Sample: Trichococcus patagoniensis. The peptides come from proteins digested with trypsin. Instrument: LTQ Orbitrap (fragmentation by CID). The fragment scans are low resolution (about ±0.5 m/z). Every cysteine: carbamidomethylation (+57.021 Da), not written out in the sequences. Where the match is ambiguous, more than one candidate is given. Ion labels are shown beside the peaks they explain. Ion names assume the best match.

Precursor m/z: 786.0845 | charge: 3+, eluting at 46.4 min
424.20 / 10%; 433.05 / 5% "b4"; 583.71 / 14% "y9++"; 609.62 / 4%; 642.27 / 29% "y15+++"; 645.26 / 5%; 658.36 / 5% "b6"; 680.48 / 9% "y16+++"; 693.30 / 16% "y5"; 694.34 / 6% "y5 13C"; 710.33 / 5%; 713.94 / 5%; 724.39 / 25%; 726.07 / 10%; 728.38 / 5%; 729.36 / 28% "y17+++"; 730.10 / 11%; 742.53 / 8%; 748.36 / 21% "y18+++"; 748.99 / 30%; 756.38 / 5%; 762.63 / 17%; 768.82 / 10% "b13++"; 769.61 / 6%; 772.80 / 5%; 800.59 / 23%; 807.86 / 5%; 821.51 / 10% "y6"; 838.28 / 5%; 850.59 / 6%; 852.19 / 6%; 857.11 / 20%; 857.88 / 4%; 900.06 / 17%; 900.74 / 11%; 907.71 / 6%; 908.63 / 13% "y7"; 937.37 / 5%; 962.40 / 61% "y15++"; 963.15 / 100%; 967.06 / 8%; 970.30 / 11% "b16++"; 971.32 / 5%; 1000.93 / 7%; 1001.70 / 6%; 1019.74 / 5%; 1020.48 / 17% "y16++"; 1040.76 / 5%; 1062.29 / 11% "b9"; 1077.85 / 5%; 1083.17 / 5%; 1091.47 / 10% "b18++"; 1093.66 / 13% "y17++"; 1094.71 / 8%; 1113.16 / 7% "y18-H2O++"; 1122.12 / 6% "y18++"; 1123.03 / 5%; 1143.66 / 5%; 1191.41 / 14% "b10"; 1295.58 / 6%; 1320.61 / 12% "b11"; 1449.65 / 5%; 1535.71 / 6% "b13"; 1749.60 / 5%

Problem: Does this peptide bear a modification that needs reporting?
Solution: No modifications to list.

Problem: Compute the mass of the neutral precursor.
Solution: The calculation (m/z − 1.00728) × 3 returns 2355.232 Da.

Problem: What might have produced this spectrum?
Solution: {"IGFDPQKYIEEQSKYILER": "99%"}

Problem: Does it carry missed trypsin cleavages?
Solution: 2; cleavage was missed after K7 and K14.

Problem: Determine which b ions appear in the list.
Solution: b4, b6, b9, b10, b11, b13, b16 and b18.